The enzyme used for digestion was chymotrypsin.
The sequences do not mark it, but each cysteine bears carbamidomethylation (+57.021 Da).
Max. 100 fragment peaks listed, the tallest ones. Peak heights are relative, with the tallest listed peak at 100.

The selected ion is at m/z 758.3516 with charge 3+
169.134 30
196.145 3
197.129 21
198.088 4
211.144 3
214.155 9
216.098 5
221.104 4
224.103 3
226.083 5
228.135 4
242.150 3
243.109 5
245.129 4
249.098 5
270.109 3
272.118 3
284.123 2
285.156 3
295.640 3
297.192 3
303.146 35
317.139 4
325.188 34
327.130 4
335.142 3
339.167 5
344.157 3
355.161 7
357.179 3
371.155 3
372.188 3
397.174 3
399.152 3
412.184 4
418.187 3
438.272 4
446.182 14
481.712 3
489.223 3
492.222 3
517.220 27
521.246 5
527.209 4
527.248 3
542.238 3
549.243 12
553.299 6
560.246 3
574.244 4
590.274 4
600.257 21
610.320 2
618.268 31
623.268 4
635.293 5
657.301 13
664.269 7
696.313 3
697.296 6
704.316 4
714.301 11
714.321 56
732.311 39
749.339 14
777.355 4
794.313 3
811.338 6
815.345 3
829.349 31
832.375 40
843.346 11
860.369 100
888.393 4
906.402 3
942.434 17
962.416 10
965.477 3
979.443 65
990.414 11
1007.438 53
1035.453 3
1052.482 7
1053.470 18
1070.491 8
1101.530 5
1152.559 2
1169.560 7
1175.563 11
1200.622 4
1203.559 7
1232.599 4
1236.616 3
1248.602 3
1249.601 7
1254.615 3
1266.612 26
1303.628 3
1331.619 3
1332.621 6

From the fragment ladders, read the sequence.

Precursor: m/z 758.3516; charge: 3+; neutral mass: 2272.033 Da.

We read the y series from the C-terminus, starting from water plus a proton (19.018):
y2 303.146: +284.128 = a mass that would fit F + H
y4 560.246: +257.100 = a mass that would fit A + W, or C(+57.02) + P, or E + Q
y5 657.301: +97.055 = P
y6 714.321: +57.020 = G
y7 829.349: +115.028 = D
y8 942.434: +113.085 = L/I
y9 1070.491: +128.057 = Q
y10 1169.560: +99.069 = V
y11 1266.612: +97.052 = P
From the end of the y ladder to the whole peptide (MH+): 1006.43 = a gap, left open

The b ladder begins at 1.007 (a proton) and is read from the N-terminus:
b2 317.139: +316.132 = a mass that would fit C(+57.02) + R
b3 446.182: +129.043 = E
b4 517.220: +71.038 = A
b5 618.268: +101.048 = T
b6 732.311: +114.043 = N
b7 860.369: +128.058 = Q
b8 1007.438: +147.069 = F
b10 1203.559: +196.121 = a mass that would fit P + V
b11 1331.619: +128.060 = Q

That gives {316.132}EATNQFPVQLDGP{257.100}{284.128}; these steps do not settle the rest. I and L are not distinguished.

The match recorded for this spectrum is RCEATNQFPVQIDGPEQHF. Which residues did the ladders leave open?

- RC(+57.02): calculated 316.132, observed 316.132
- EQ: calculated 257.101, observed 257.100
- HF: calculated 284.127, observed 284.128
The whole peptide comes to 2272.033 Da, against 2272.033 measured.

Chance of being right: 0.99
Fragment annotation:
303.15  y2
560.25  y4
657.30  y5
714.32  y6
829.35  y7
942.43  y8
1070.49  y9
1169.56  y10
1266.61  y11
317.14  b2
446.18  b3
517.22  b4
618.27  b5
732.31  b6
860.37  b7
1007.44  b8
1203.56  b10
1331.62  b11
542.24  y4-H2O
696.31  y6-H2O
697.30  y6-NH3
811.34  y7-H2O
1052.48  y9-H2O
1053.47  y9-NH3
1248.60  y11-H2O
600.26  b5-H2O
714.30  b6-H2O
843.35  b7-NH3
990.41  b8-NH3
418.19  a3
489.22  a4
590.27  a5
704.32  a6
832.38  a7
979.44  a8
1175.56  a10
1303.63  a11
169.13  int(PV-CO)
197.13  int(PV)
198.09  int(TN-H2O)
214.16  int(QI-CO)
216.10  int(TN)
228.14  int(VQ)
242.15  int(QI)
243.11  int(NQ)
245.13  int(FP)
270.11  int(DGP)
284.12  int(GPE)
325.19  int(PVQ)
344.16  int(TNQ)
355.16  int(PEQ)
357.18  int(QID)
399.15  int(DGPE)
412.18  int(GPEQ)
438.27  int(PVQI)
492.22  int(PEQH)
553.30  int(PVQID)
610.32  int(PVQIDG)